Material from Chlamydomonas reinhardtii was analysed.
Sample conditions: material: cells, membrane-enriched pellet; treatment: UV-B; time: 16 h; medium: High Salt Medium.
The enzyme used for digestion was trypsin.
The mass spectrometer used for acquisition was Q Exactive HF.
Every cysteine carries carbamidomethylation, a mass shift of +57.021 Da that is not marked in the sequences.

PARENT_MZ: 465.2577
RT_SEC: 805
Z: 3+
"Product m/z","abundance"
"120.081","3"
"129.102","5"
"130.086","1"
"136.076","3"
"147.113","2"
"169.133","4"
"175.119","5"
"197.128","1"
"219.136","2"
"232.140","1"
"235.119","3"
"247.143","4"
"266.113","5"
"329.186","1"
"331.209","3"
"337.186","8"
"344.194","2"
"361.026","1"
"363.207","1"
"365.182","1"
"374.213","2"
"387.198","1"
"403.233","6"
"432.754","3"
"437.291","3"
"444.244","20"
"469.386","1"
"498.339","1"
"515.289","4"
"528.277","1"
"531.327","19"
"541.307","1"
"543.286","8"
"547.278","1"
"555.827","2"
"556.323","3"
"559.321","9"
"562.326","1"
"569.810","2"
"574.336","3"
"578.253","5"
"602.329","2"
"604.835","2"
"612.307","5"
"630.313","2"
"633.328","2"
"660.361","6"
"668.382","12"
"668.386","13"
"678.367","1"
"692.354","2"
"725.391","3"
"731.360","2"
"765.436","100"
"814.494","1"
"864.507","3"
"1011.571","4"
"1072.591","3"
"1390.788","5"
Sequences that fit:
* EGPVFVPHKVER (prob. 99%)
Mods: none
Elemental formula: C64H100N18O17
Protein: MI domain-containing protein (CHLRE_17g696250v5, A0A2K3CNL9)
Residues: 178-189
Taxon: Chlamydomonas reinhardtii
Precursor neutral mass: 1392.751 Da
Explained peaks: 175.119 y(1), 403.233 y(3), 531.327 y(4), 668.382 y(5), 765.436 y(6), 864.507 y(7), 432.754 y(7)++, 1011.571 y(8), 555.827 y(9)++, 374.213 y(6)-H2O++, 266.113 b(3)-H2O, 365.182 b(4)-H2O, 1072.591 b(10)-H2O, 169.133 internal-PV-CO, 197.128 internal-PV, 235.119 internal-PH, 247.143 internal-VF, 344.194 internal-PVF, 120.081 imm F
Looks chimeric with: RTEGVSTTDIVGR, charge 3, m/z 464.25; its peaks: 232.140 y(2), 331.209 y(3), 387.198 b(3), 543.286 b(5), 559.321 y(5)